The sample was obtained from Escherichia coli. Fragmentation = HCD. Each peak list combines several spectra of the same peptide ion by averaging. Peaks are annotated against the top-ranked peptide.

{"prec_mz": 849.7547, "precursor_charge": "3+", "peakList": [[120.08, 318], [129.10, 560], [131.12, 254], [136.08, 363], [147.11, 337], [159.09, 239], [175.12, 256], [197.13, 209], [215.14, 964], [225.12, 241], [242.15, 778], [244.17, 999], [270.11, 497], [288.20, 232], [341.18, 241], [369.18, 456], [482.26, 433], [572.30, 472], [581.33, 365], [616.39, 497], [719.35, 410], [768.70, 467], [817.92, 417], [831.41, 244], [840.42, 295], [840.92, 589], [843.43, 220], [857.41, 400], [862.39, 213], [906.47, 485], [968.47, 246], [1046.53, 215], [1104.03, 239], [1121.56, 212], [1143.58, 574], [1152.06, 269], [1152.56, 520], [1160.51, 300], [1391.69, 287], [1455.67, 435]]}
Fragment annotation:
147.11: y1 +K
1046.53: y19 2+
1104.03: y20 2+ +D
242.15: b2 +IQ
129.10: y1-H2O
225.12: b2-NH3
Candidate peptides:
  IQVDGELM[Oxidation]LTDLGLEGDEQAEKK - 60%